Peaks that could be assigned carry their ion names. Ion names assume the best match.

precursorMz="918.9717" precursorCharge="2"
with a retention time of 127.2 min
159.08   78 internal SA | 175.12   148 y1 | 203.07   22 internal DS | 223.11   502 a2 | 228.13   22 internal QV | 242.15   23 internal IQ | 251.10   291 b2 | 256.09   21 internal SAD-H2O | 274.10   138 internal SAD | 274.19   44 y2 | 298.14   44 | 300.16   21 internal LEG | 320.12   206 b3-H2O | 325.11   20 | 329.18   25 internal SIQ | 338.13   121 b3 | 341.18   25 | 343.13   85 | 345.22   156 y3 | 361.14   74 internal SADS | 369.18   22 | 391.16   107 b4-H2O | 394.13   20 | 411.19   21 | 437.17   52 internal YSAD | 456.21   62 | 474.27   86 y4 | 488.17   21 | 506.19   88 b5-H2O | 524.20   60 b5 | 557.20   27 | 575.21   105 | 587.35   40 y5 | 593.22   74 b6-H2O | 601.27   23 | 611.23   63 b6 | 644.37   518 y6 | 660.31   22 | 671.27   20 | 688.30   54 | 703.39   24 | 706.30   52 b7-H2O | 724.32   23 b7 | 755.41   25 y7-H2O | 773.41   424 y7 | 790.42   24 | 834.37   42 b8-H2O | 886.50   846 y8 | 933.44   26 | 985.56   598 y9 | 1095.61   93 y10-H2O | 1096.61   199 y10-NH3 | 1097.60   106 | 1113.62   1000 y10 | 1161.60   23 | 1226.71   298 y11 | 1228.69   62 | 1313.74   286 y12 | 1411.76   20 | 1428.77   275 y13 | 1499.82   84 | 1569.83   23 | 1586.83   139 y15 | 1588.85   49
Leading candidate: SYSADSIQVLEGLEAVR
Confidence: 0.99
Mods: none; Calculated mass: 1835.9265 Da; Precursor error: +1.3 ppm; Share of listed intensity explained: 88%; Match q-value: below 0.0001; Protein: DNA gyrase subunit B (gyrB, A0A150WQR5); Species: Bdellovibrio bacteriovorus; Precursor neutral mass: 1835.929 Da

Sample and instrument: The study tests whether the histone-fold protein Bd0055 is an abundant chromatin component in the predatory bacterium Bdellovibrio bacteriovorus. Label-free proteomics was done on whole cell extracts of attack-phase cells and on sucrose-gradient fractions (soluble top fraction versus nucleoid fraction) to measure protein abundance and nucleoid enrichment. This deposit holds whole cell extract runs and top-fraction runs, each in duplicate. Sample conditions: organism: Bdellovibrio bacteriovorus; material: cells; extract: whole cell extract; method: Q Exactive, HCD, 120 min gradient. The digesting enzyme was trypsin. The experiment used HCD for fragmentation.